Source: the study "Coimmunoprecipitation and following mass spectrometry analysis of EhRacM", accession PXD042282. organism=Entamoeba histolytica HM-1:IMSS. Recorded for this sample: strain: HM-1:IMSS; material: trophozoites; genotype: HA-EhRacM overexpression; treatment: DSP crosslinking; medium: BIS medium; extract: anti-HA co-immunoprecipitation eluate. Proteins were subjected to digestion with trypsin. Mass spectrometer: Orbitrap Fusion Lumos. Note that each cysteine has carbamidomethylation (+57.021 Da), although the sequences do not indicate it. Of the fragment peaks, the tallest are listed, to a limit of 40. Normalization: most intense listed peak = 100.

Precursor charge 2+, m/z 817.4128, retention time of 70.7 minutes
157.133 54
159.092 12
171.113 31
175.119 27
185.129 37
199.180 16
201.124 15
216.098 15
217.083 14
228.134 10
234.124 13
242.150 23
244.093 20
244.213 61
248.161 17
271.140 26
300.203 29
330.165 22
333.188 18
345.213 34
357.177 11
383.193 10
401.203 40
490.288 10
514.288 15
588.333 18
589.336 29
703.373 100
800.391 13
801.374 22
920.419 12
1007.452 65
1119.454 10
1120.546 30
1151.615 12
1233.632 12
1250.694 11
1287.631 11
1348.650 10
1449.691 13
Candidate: AITDLLSDDEALETK
Match confidence: 0.99
Mods: none
Calculated mass: 1632.8094 Da
Bonds covered: 8 of 14
Precursor neutral mass: 1632.811 Da
Order not fixed by the main ion series: A1-I2, D8-A11, L12-E13, T14-K15
Fragment matches: {"a2": 157.133, "b2": 185.129, "y2": 248.161, "int ITD": 330.165, "b4-H2O": 383.193, "b4": 401.203, "y4": 490.288, "b5": 514.288, "y8": 920.419, "y9": 1007.452, "y10": 1120.546, "y11": 1233.632, "y12": 1348.650, "y13": 1449.691}